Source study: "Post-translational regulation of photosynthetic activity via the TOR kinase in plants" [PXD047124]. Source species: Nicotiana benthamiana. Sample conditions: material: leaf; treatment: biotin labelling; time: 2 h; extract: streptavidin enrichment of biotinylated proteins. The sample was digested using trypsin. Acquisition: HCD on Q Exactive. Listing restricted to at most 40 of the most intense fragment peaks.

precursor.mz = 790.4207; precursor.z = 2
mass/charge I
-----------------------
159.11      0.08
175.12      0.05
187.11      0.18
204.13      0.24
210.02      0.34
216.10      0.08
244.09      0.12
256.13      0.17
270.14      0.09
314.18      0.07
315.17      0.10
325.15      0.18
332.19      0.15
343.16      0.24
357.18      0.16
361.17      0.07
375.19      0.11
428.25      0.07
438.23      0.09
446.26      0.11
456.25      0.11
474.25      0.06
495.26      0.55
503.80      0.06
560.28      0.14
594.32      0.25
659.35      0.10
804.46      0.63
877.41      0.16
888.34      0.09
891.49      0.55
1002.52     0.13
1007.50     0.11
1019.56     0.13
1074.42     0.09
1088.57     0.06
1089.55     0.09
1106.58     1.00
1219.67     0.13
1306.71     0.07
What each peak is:
| m/z | ion |
|---|---|
| 204.13 | y(2) +GK |
| 332.19 | y(3) +Q |
| 495.26 | y(4) +Y |
| 594.32 | y(5) +V |
| 804.46 | y(7) +PI |
| 891.49 | y(8) +S |
| 1019.56 | y(9) +Q |
| 1106.58 | y(10) +S |
| 1219.67 | y(11) +I |
| 1306.71 | y(12) +S |
| 187.11 | b(2) +VS |
| 361.17 | b(4) +SS |
| 474.25 | b(5) +I |
| 314.18 | y(3)-H2O |
| 315.17 | y(3)-NH3 |
| 1002.52 | y(9)-NH3 |
| 1088.57 | y(10)-H2O |
| 1089.55 | y(10)-NH3 |
| 256.13 | b(3)-H2O |
| 343.16 | b(4)-H2O |
| 456.25 | b(5)-H2O |
| 159.11 | a(2) |
| 446.26 | a(5) |
| 216.10 | int. SQ |
| 375.19 | int. SSSI |
What it could be:
1. VSSSISQSPIVYQGK, probability 99%
Formula: C69H114N18O24; Theoretical neutral mass: 1578.8253 Da; Error: +1.0 ppm; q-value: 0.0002; Precursor neutral mass: 1578.827 Da